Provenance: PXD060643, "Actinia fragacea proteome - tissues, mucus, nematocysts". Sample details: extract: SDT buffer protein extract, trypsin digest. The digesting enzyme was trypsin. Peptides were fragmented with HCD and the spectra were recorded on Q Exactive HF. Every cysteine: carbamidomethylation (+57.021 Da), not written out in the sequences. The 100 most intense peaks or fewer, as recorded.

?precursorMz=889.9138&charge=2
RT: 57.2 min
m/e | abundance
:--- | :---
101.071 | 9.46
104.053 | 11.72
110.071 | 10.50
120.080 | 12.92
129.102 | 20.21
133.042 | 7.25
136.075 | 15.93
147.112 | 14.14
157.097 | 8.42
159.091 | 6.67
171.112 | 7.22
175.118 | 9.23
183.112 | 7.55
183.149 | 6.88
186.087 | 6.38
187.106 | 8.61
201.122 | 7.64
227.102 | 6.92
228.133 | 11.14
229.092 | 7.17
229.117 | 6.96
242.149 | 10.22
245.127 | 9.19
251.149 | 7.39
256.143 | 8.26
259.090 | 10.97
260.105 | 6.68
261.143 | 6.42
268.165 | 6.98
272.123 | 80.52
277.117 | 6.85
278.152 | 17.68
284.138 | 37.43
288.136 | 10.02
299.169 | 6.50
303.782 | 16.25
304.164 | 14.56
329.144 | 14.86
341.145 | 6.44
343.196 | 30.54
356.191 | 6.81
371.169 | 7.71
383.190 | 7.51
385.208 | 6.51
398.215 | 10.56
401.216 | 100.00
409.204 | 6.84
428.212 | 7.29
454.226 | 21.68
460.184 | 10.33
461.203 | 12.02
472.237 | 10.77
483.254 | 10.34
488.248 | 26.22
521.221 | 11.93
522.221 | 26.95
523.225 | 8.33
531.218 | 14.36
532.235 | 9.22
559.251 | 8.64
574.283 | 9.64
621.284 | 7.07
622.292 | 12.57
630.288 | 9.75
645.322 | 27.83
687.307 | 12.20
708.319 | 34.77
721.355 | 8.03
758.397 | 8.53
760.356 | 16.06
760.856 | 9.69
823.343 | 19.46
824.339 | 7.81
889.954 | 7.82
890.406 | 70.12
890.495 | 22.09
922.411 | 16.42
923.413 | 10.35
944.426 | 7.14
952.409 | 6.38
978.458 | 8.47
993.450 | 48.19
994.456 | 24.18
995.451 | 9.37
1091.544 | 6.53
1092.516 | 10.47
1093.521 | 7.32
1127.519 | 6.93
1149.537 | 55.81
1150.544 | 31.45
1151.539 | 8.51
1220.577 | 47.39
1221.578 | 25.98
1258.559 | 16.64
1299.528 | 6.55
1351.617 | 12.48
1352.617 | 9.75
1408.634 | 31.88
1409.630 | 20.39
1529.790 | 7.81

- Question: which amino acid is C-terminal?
  K (lysine).

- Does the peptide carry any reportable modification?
  The answer is no.

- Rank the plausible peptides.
  VGDVGMAGVAVDSVEDMK, confident, 99%

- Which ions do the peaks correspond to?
  104.053 (M immonium), 129.102 (a2), 147.112 (y1), 157.097 (b2), 228.133 (internal AGV), 260.105 (internal GMA), 272.123 (b3), 278.152 (y2), 288.136 (internal VGM), 299.169 (internal AGVA), 329.144 (internal GDVG), 385.208 (internal VAVD), 428.212 (b5), 522.221 (y4), 523.225 (y4 isotope), 559.251 (b6), 621.284 (y5), 630.288 (b7), 687.307 (b8), 708.319 (y6), 823.343 (y7), 824.339 (y7 isotope), 922.411 (y8), 923.413 (y8 isotope), 993.450 (y9), 994.456 (y9 isotope), 995.451 (y9 2nd isotope), 1092.516 (y10), 1093.521 (y10 isotope), 1149.537 (y11), 1150.544 (y11 isotope), 1151.539 (y11 2nd isotope), 1220.577 (y12), 1221.578 (y12 isotope), 1351.617 (y13), 1352.617 (y13 isotope), 1408.634 (y14), 1409.630 (y14 isotope)

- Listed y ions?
  y1, y2, y4, y5, y6, y7, y8, y9, y10, y11, y12, y13 and y14.

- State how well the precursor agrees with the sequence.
  The m/z should be 889.9186 in theory, so the error is -5.4 ppm.